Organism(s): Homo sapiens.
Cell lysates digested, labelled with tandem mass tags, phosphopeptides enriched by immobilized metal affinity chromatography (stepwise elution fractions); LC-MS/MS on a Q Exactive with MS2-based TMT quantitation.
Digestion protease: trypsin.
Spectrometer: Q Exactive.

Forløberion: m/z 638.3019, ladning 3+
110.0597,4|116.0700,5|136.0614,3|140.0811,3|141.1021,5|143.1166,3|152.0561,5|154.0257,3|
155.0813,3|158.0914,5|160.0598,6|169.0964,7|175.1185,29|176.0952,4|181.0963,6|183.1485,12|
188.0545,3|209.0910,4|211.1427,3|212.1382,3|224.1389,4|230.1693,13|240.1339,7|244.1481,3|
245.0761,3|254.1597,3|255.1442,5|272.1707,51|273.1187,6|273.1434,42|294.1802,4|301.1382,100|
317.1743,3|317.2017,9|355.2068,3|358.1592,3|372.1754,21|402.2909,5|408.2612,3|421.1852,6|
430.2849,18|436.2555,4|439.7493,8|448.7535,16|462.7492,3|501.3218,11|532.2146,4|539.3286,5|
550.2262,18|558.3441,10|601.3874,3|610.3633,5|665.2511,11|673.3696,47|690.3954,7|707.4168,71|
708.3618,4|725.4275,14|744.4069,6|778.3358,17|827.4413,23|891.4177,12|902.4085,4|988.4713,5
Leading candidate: [+229.1629]-SIAGDAT[+79.9663]PLLDEMDR, probability 0.99
Mods: a TMT 6/10/11-plex tag on the N-terminus and phosphorylation on T7 | Elemental formula: C74[13C]4H131N19[15N]O31PS | Precursor mass error: -0.7 ppm | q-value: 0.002 | Protein match: Transcription elongation factor SPT6 (SUPT6H, Q7KZ85) | Protein positions: 1712-1726 | Protein's organism: Homo sapiens | Observed mass: 1911.884 Da | Order not shown by the fragments: M13-D14
Peak assignments: b5 673.3696, y1 175.1185, b7-H3PO4 827.4413, b2 430.2849, y4 550.2262, y6 778.3358, tag ion 230.1693, y7 891.4177, y5 665.2511, b3 501.3218, b4 558.3441, b1 317.2017, b6 744.4069, y3 421.1852, y2-NH3 273.1187, a2 402.2909, y8 988.4713, y1-NH3 158.0914, y4-H2O 532.2146, internal LDE 358.1592